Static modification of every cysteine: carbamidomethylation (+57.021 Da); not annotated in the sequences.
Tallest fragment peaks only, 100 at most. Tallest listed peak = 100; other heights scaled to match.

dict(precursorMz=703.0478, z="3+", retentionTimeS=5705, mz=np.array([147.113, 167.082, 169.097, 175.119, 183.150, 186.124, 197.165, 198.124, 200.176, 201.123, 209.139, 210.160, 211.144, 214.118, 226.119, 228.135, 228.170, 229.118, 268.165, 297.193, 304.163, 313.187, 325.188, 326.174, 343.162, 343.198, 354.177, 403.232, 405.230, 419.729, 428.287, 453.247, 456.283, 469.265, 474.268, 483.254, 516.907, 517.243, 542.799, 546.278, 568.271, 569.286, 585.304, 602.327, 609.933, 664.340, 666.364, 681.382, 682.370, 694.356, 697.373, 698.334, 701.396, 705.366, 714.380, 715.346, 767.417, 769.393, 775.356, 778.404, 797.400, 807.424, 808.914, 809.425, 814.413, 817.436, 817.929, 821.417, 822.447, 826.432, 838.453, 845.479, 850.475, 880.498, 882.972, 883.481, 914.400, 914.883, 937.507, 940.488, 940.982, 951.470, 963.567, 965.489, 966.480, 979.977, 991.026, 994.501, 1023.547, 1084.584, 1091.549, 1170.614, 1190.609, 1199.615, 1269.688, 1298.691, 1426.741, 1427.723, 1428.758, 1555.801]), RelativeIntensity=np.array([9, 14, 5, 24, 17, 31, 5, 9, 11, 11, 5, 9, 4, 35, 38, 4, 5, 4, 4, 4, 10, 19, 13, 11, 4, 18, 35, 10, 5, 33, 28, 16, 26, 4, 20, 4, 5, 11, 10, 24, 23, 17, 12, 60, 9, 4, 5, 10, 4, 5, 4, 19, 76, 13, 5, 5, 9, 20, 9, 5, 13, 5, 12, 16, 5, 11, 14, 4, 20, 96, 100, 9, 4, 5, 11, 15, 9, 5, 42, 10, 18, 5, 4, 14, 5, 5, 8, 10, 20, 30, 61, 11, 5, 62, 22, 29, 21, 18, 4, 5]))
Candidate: KVDLPQQVDFVHVQAVER, 99%
Formula: C94H151N27O28
Calculated monoisotopic mass: 2106.1222 Da
Mass error: -0.3 ppm
Share of listed intensity explained: 65%
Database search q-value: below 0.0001
Source protein: Hypoxanthine phosphoribosyltransferase (B9G79_17670, A0A1Z3NCT1)
Species: Bdellovibrio bacteriovorus
Ions assigned: 175.119 y1 | 198.124 internal-PQ-CO | 200.176 a2 | 201.123 internal-DL-CO | 210.160 b2-H2O | 211.144 b2-NH3 | 226.119 internal-PQ | 228.135 internal-QV | 228.170 b2 | 229.118 internal-DL | 268.165 b5-H2O 2+ | 304.163 y2 | 325.188 b3-H2O | 326.174 b3-NH3 | 343.162 internal-QVD | 343.198 b3 | 354.177 internal-PQQ | 403.232 y3 | 405.230 b7 2+ | 419.729 y7 2+ | 428.287 a4 | 453.247 internal-PQQV | 456.283 b4 | 469.265 y8 2+ | 474.268 y4 | 542.799 y9 2+ | 568.271 internal-PQQVD | 585.304 y5-NH3 | 602.327 y5 | 697.373 parent-NH3 3+ | 701.396 y6 | 705.366 y12-NH3 2+ | 715.346 internal-PQQVDF | 769.393 y13-NH3 2+ | 817.436 b14 2+ | 817.929 y14-NH3 2+ | 821.417 y7-NH3 | 826.432 y14 2+ | 838.453 y7 | 882.972 y15 2+ | 883.481 y15 2+ M+1 | 940.488 y16 2+ | 940.982 y16 2+ M+1 | 1023.547 b9 | 1084.584 y9 | 1170.614 b10 | 1199.615 y10 | 1269.688 b11 | 1298.691 y11 | 1426.741 y12
Looks chimeric with: NVVPGDGVITGYGR, 2+, precursor 702.37. Ions: 214.118 b2 | 313.187 b3 | 822.447 y8 | 994.501 y10 | 1091.549 y11

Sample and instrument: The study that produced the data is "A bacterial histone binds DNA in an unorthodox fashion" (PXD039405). Sample conditions: organism: Bdellovibrio bacteriovorus; material: cells; extract: whole cell extract; method: Q Exactive, HCD, 120 min gradient. Enzymatic digestion was performed using trypsin. Fragmentation: HCD.